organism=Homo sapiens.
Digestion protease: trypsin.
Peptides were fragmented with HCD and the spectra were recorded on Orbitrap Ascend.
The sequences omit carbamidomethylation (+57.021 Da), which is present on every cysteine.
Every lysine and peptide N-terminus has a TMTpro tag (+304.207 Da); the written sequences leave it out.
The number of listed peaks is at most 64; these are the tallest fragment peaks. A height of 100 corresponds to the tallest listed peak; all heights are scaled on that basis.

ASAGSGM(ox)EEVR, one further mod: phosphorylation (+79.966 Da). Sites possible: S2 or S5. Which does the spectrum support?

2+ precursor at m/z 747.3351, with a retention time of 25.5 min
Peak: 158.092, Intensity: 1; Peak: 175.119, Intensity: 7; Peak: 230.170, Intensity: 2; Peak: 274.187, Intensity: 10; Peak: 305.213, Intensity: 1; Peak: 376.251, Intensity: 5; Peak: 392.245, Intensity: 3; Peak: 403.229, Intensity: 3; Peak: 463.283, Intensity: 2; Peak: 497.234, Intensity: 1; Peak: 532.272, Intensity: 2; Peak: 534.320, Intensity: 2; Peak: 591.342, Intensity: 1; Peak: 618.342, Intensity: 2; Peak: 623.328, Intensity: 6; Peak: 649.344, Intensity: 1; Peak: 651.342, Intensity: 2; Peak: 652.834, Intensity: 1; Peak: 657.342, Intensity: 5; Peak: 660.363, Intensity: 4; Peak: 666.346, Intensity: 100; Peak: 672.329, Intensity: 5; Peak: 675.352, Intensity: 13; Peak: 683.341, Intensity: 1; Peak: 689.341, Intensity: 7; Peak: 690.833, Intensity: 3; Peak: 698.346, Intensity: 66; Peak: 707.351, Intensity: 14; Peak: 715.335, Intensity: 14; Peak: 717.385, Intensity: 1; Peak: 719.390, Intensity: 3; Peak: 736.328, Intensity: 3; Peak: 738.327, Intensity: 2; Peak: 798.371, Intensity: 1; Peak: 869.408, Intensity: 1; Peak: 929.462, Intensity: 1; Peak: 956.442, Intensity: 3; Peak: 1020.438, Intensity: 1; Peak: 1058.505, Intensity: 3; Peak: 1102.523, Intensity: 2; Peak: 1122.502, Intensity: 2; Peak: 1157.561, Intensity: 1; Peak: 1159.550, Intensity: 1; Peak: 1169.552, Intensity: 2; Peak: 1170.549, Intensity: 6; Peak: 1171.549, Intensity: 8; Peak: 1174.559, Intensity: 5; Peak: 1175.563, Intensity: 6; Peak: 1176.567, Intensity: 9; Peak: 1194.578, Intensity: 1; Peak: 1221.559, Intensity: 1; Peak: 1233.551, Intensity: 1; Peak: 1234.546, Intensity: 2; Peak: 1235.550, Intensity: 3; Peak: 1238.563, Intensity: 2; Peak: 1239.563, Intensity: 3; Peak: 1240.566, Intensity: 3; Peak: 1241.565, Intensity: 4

The signal assigned to b2 at 463.283, b3 at 534.320 and b4 at 591.342 is compatible with S5 and not with S2. The location is S5: ASAGS(ph)GM(ox)EEVR.

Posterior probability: 99%
Matched peaks:
y1	175.119
y2	274.187
y3	403.229
y4	532.272
y6	736.328
b1	376.251
b2	463.283
b3	534.320
b4	591.342
y1-NH3	158.092
y6-CH4SO	672.329
y10-H3PO4	1020.438
b5-H3PO4	660.363
b6-H3PO4	717.385
b9-H3PO4	1122.502
parent-H3PO4++	698.346
parent-CH4SO++	715.335
parent-H2O++	738.327
whole tag	305.213